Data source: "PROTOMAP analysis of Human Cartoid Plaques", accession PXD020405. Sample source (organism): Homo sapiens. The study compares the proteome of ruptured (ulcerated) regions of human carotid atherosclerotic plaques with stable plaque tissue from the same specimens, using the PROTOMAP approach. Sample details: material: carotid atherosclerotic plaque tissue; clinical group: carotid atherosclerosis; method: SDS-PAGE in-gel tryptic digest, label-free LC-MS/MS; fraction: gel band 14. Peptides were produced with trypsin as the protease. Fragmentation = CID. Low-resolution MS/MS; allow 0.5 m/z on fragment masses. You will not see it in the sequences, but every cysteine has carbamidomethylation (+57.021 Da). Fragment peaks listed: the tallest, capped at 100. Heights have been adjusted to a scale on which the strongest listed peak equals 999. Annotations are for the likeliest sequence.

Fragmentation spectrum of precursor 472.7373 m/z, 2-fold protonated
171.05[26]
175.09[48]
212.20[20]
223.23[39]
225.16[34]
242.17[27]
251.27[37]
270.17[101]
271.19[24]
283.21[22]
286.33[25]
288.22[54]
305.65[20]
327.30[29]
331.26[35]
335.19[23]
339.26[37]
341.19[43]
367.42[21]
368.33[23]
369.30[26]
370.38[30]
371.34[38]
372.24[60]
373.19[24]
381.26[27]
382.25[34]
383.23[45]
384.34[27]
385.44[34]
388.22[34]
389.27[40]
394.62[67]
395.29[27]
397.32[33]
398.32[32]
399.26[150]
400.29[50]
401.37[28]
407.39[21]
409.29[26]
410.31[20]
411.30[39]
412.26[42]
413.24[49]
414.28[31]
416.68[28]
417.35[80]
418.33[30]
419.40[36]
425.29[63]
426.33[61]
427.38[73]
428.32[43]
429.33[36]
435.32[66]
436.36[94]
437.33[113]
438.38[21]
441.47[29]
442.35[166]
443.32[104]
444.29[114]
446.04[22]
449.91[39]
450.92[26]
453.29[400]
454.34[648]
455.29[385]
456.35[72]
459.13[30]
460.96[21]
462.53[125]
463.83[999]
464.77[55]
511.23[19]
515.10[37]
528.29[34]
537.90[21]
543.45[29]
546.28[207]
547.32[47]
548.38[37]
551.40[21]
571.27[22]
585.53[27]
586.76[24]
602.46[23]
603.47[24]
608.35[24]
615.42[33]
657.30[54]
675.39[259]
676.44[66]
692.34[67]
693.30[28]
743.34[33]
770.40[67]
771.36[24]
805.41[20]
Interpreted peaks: 175.09 -> y(1); 288.22 -> y(2); 417.35 -> y(3); 546.28 -> y(4); 675.39 -> y(5); 270.17 -> b(2); 399.26 -> b(3); 381.26 -> b(3)-18; 382.25 -> b(3)-17; 511.23 -> b(4)-17; 242.17 -> a(2); 463.83 -> precursor-18(2+); 418.33 -> y(3)+i; 547.32 -> y(4)+i; 676.44 -> y(5)+i
Best hit: (+27.99)-QLEEELR
Confidence: high
Elemental formula: C39H65N11O16; Calculated monoisotopic mass: 943.4611 Da; Explained intensity: 31%; Bonds covered: 5 of 6; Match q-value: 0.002; Precursor neutral mass: 943.460 Da; Residues whose order the peaks leave open: Q1-L2